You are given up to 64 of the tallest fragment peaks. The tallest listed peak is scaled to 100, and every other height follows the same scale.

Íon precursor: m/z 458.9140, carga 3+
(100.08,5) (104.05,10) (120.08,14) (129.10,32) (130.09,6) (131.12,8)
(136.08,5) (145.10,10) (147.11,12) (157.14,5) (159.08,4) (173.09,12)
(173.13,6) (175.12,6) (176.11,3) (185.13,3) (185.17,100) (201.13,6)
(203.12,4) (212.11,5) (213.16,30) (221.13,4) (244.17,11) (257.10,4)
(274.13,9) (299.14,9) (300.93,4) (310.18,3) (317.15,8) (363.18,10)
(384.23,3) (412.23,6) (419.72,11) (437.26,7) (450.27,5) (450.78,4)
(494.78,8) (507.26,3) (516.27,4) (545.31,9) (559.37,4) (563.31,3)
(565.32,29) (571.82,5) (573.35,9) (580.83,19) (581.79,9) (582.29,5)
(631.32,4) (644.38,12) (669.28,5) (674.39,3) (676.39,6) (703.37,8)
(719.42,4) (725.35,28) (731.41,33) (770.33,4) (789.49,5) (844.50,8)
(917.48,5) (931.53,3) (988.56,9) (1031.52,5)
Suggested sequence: IVMNDQDGNLKK - 0.99
Modified residues: none
Elemental formula: C57H99N17O20S
Monoisotopic mass: 1373.6973 Da
Precursor mass error: +16.6 ppm
From protein: Penicillin-binding transpeptidase domain-containing protein (RAK27_00965, A0AAW9JLF4)
Residues: 319-330
Organism: Carnobacterium maltaromaticum
What each peak is:
y_1 +K: 147.11
y_5: 559.37
y_6 +D: 674.39
y_8 +DQ: 917.48
y_9 +N: 1031.52
y_9^2+: 516.27
y_10^2+ +M: 581.79
y_11^2+ +V: 631.32
b_2 +IV: 213.16
y_1-H2O: 129.10
y_1-NH3: 130.09
y_9-H2O^2+: 507.26
a_2: 185.17
imm. M: 104.05

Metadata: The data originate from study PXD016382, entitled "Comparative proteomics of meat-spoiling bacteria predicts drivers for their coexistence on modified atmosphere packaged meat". The sample: material: bacterial cells; medium: meat simulation medium; time: exponential growth phase. Protease for the digest: trypsin. Fragmentation: HCD; instrument: Q Exactive HF-X.